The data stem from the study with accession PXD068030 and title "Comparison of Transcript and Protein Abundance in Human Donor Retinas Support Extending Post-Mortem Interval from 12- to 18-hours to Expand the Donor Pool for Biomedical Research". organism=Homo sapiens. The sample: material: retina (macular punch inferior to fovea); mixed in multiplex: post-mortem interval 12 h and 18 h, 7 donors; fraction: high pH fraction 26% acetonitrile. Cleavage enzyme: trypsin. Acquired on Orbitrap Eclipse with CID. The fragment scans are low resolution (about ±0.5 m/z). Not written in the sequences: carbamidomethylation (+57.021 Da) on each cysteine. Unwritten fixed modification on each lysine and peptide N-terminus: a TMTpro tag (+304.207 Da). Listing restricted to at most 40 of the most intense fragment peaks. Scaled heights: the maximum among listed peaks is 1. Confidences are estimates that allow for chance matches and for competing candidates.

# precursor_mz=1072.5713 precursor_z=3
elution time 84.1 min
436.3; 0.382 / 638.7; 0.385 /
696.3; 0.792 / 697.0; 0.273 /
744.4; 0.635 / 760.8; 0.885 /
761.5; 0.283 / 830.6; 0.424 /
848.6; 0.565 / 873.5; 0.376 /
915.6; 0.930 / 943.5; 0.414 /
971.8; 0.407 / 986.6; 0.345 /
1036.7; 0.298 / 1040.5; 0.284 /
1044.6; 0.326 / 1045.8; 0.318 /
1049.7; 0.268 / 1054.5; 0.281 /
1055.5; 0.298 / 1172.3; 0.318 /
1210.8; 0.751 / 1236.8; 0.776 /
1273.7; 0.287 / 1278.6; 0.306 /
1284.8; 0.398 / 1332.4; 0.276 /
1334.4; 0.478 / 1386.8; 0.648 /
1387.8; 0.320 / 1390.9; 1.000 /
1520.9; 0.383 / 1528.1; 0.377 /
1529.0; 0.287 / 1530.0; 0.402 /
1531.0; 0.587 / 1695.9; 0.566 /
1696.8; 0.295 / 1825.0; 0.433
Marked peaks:
* 744.4 = y6
* 873.5 = y7
* 986.6 = y8
* 1273.7 = y11
* 1386.8 = y12
* 1695.9 = y15
* 848.6 = y15^2+
* 1825.0 = y16
* 1390.9 = y22^2+
* 436.3 = b1
* 696.3 = b7^2+
* 1520.9 = b8
* 915.6 = b11^2+
* 1172.3 = b16^2+
* 1236.8 = b17^2+
* 1036.7 = a4
* 1387.8 = y12 isotope
* 1696.8 = y15 isotope
Ranking:
- MPVKPDDEPPDLSSIIEPITEER	0.90
Formula: C129[13C]14H233N29[15N]4O47S; Calculated mass: 3214.6928 Da; Explained intensity: 52%; Organism: Homo sapiens; Measured neutral mass: 3214.692 Da; Residues whose order the peaks leave open: P2-D7, P9-D11, S13-I15, P18-R23